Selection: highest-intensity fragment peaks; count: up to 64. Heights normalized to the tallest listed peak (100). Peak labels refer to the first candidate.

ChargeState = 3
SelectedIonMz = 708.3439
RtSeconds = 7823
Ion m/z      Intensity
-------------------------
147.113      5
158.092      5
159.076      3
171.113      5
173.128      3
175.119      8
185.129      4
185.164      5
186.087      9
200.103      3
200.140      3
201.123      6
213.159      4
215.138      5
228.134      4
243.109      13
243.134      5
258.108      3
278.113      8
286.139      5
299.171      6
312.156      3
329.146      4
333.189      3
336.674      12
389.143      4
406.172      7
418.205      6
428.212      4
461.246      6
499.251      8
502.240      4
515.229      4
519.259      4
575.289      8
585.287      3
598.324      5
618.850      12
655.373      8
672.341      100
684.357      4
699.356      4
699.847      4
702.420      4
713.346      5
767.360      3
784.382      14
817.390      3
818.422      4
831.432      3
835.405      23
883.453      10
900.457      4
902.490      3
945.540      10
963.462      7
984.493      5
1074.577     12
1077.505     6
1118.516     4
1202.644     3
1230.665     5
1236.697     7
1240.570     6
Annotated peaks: 672.341: y7+, 835.405: y8+, 784.382: b8+, 243.109: int NQ, 336.674: y7++, 883.453: b9+, 278.113: int YN, 499.251: b5+, 175.119: y1+, 575.289: y6+, 406.172: int YNQ, 963.462: y9+, 1077.505: y10+, 299.171: b3+, 461.246: y5+, 1240.570: y11+, 418.205: y8++, 713.346: b7+, 598.324: b6+, 158.092: y1-NH3+, 286.139: int AVD, 171.113: b2+, 329.146: int AQE, 428.212: b4+, 159.076: int TG, 767.360: b8-NH3+, 200.103: int AQ, 258.108: int QE, 817.390: y8-H2O+, 333.189: y3+
Potential peptides:
1. VAQEAVDAVYNQYPNGATGR 99%
Modified residues: none
Chemical formula: C91H139N27O32
Monoisotopic mass: 2122.0079 Da
Backbone bonds with an ion: 16 of 19
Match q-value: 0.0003
Measured neutral mass: 2122.010 Da

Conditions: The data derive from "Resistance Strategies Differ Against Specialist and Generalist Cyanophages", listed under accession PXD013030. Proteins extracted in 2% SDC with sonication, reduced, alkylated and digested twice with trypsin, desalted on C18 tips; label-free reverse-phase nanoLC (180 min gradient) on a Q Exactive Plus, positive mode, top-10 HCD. Sample conditions: organism: Synechococcus; treatment: cyanophage infection. The digesting enzyme was trypsin. Precursor fragmentation: HCD.